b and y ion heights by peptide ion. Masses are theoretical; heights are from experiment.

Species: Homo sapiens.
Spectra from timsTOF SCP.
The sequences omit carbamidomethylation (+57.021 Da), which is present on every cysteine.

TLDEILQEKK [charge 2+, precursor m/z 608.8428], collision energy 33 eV
404.250 69 y3
459.209 67 b4
572.293 46 b5
645.393 100 y5
685.377 45 b6
758.477 58 y6
887.520 36 y7
1002.547 39 y8

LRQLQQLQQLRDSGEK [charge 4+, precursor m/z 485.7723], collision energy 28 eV
268.122 75 y5 2+
270.192 63 b2
320.200 74 b5 2+
398.251 69 b3
420.209 50 y4
440.772 100 b7 2+
466.743 66 y8 2+
511.335 79 b4
530.773 76 y9 2+
535.236 47 y5
587.315 58 y10 2+
639.394 27 b5
651.344 87 y11 2+
691.337 45 y6
767.452 66 b6
804.421 44 y7
932.480 37 y8

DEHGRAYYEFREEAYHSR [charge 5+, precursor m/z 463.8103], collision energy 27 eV
262.151 64 y2
333.651 60 b6 2+
382.136 57 b3
399.210 55 y3
415.183 63 b7 2+
496.715 77 b8 2+
561.236 60 b9 2+
562.273 100 y4
597.786 66 y9 2+
633.310 64 y5
662.307 95 y10 2+
762.353 48 y6
825.371 67 y12 2+
829.359 33 b7
841.863 57 b13 2+
877.382 85 b14 2+
891.396 28 y7
992.422 37 b8
1027.443 40 b16 2+

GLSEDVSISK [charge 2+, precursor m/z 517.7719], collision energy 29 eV
234.145 59 y2
347.229 100 y3
434.261 52 y4
502.214 44 b5
533.329 44 y5
648.356 83 y6
777.399 66 y7
864.431 87 y8

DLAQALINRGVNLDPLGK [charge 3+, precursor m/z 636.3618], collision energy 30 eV
229.118 70 b2
300.155 78 b3
414.271 55 y4
499.251 47 b5
529.298 34 y5
591.833 88 y11 2+
612.335 69 b6
633.352 57 b12 2+
648.375 72 y12 2+
704.917 99 y13 2+
740.436 93 y14 2+
756.425 75 y7
795.934 79 b15 2+
804.465 85 y15 2+
839.984 100 y16 2+
912.515 42 y9
995.563 57 b9
1182.659 31 y11
1265.696 32 b12

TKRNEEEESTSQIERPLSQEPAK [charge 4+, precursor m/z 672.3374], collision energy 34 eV
218.150 58 y2
315.203 38 y3
379.693 58 b6 2+
444.215 67 b7 2+
444.245 45 y4
500.294 36 b4
508.736 76 b8 2+
513.291 100 y9 2+
552.252 52 b9 2+
572.304 40 y5
577.812 50 y10 2+
602.776 36 b10 2+
629.337 59 b5
634.354 66 y11 2+
646.292 51 b11 2+
659.336 42 y6
698.383 44 y12 2+
710.321 50 b12 2+
741.899 69 y13 2+
758.379 37 b6
792.423 73 y14 2+
831.384 49 b14 2+
835.939 44 y15 2+
869.473 19 y8
887.422 19 b7
900.460 40 y16 2+
909.435 36 b15 2+
1016.464 16 b8
1025.574 25 y9
1122.049 36 b19 2+
1186.570 44 b20 2+

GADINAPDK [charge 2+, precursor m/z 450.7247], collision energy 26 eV
244.093 20 b3
262.140 40 y2
357.177 30 b4
359.193 90 y3
430.230 52 y4
471.220 33 b5
542.257 30 b6
544.273 91 y5
657.357 40 y6
772.384 100 y7

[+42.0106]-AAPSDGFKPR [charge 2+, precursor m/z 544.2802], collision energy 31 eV
272.172 34 y2
282.145 17 b3
369.177 17 b4
400.267 40 y3
484.204 18 b5
547.335 57 y4
604.357 34 y5
688.294 14 b7
719.383 28 y6
806.416 100 y7
816.389 24 b8
903.468 30 y8
913.441 29 b9
974.505 26 y9

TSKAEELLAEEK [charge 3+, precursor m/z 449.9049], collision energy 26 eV
276.155 100 y2
323.656 52 b6 2+
388.219 38 b4
405.198 36 y3
476.235 18 y4
517.262 92 b5
580.314 44 y10 2+
589.319 26 y5
623.830 43 y11 2+
646.304 66 b6
702.403 46 y6
759.388 38 b7

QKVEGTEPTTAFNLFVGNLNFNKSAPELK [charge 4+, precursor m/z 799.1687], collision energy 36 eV
260.197 45 y2
322.174 4 b6 2+
435.222 59 b8 2+
485.272 11 b4
485.746 46 b9 2+
486.292 31 y4
571.788 43 b11 2+
643.341 37 b6
644.361 16 y6
645.322 42 b12 2+
702.344 62 b13 2+
716.383 24 y13 2+
758.886 45 b14 2+
765.917 36 y14 2+
772.384 33 b7
839.452 100 y15 2+
886.499 43 y8
895.994 47 y16 2+
953.015 37 y17 2+
970.484 27 b9
1026.549 36 y18 2+
1033.568 18 y9
1062.068 28 y19 2+

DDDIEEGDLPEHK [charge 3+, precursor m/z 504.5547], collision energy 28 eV
231.061 60 b2
284.172 95 y2
312.179 61 y5 2+
346.088 65 b3
398.203 61 y7 2+
413.214 57 y3
459.172 34 b4
462.725 50 y8 2+
510.267 100 y4
527.246 51 y9 2+
583.788 41 y10 2+
588.215 61 b5
623.351 49 y5
641.302 61 y11 2+
717.257 48 b6
738.378 43 y6
795.400 69 y7
889.306 47 b8
924.442 48 y8
1002.390 41 b9
1053.485 88 y9

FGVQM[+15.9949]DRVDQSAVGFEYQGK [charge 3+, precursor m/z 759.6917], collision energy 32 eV
205.097 100 b2
464.232 64 y8 2+
495.256 35 y4
532.745 51 b9 2+
579.260 50 b5
640.290 80 b11 2+
725.343 76 b13 2+
753.854 23 b14 2+
771.367 33 y6
827.388 79 b15 2+
828.389 35 y7
927.457 60 y8
998.494 69 y9